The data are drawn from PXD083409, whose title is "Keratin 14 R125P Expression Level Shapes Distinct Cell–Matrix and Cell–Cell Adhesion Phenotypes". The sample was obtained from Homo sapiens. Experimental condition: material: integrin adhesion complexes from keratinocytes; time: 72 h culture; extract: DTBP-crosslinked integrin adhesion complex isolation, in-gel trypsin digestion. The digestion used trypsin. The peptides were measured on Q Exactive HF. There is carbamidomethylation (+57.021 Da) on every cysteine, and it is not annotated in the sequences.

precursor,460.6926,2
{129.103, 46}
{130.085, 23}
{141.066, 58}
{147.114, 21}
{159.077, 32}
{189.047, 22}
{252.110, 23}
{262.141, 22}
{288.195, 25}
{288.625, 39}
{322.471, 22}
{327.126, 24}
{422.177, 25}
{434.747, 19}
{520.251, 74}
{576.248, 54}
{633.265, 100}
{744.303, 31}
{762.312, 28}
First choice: GTEGPGCDK
P(correct): 99%
Formula: C35H57N11O16S
Theoretical neutral mass: 919.3705 Da
Precursor error: +0.1 ppm
Explained intensity: 73%
Bond coverage: 6 of 8
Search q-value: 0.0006
Neutral mass: 919.371 Da
What each peak is:
147.114 y1
262.141 y2
422.177 y3
576.248 y5
288.625 y5++
633.265 y6
762.312 y7
159.077 b2
129.103 y1-H2O
130.085 y1-NH3
744.303 y7-H2O
141.066 b2-H2O
327.126 b4-H2O